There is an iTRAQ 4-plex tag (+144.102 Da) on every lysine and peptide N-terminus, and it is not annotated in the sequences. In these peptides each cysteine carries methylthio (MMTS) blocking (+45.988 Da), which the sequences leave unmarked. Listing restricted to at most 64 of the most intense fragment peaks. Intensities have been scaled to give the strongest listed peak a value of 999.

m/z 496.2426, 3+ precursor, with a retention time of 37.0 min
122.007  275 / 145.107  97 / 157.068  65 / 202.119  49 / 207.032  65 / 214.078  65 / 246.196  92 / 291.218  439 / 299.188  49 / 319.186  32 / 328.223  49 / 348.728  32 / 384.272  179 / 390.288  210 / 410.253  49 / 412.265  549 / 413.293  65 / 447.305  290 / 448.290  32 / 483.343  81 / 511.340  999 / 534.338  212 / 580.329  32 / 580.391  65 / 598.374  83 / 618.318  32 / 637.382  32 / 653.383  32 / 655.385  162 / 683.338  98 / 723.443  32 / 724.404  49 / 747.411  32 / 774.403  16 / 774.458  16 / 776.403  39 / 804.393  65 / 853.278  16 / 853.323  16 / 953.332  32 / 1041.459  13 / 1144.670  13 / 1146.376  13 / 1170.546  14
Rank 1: GPLVSGCCSGVK - confident
Chemical formula: C55[13C]6H107N15[15N]2O17S4
Bonds covered: 10 of 11
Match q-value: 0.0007
From protein: Non-specific lipid-transfer protein (COLO4_16373, A0A1R3JHT2)
Protein positions: 47-58
Order not shown by the fragments: G1-P2
Annotation:
* 291.218 = y1 +K
* 390.288 = y2 +V
* 447.305 = y3 +G
* 534.338 = y4 +S
* 683.338 = y5 +C
* 299.188 = b2 +GP
* 412.265 = b3 +L
* 511.340 = b4 +V
* 598.374 = b5 +S
* 655.385 = b6 +G
* 804.393 = b7 +C
* 1170.546 = y10-H2O
* 637.382 = b6-H2O
* 384.272 = a3
* 483.343 = a4

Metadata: Sample organism: Corchorus olitorius. The study asks how the extracellular matrix (cell wall) proteome of jute seedlings changes over time after infection with the stem rot fungus Macrophomina phaseolina. An uninfected control and samples taken at 24, 48 and 96 hours post infection were labelled with iTRAQ 4-plex, pooled, split by SCX into eight fractions and analysed by LC-MS/MS, with four biological replicates described. Conditions of this sample: run type: fraction series; material: seedling extracellular matrix; extract: CaCl2-extracted cell wall proteins; itraq mix: uninfected control (114), Macrophomina phaseolina infected 24 h (115), 48 h (116), 96 h (117); fraction: SCX fraction 2. Proteolysis was carried out with trypsin. Measured on TripleTOF 6600.